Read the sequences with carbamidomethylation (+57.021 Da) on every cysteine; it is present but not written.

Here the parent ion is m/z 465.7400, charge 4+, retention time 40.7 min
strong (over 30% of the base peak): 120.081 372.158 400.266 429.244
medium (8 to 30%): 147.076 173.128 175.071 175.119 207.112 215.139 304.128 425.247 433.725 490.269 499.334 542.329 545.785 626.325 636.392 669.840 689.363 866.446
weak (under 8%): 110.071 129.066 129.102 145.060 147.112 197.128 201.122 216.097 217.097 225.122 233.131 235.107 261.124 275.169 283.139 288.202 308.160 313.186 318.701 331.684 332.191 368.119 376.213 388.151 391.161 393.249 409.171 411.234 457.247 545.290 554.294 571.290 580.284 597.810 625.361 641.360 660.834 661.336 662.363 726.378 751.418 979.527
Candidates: {"SSFSLSGSQIDDHVPKR": "fairly confident"}
Error: +7.3 ppm
Bond coverage: 13 of 16
Source protein: Dihydropyrimidinase-related protein 5 (DPYSL5, Q9BPU6)
Residues: 531-547
Measured neutral mass: 1858.931 Da
What each peak is:
imm H	110.07
imm F	120.08
int SG	145.06
a2	147.08
int SL-CO	173.13
b2	175.07
y1	175.12
int VP	197.13
int SL	201.12
int SF-CO	207.11
int SQ	216.10
int SF-H2O	217.10
int SF	235.11
b3-H2O	304.13
y5²⁺	318.70
int DDH	368.12
y6²⁺	376.21
b4-H2O	391.16
y3	400.27
b4	409.17
y7²⁺	433.73
y8²⁺	490.27
y4	499.33
y9-H2O²⁺	545.29
y9-NH3²⁺	545.79
y9²⁺	554.29
y10²⁺	597.81
y11²⁺	626.33
y5	636.39
y12-H2O²⁺	660.83
y12-H2O²⁺ 13C	661.34
y12²⁺	669.84
y13²⁺	726.38
y6	751.42
y7	866.45
y8	979.53
Apparently also in the isolation window: ELM(ox)IPGGAK, charge 2, m/z 466.25; its peaks: y1 147.11, y3 275.17, y4 332.19, y5 429.24, y6 542.33, y7 689.36

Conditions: Species: Homo sapiens. Precursors were fragmented using HCD.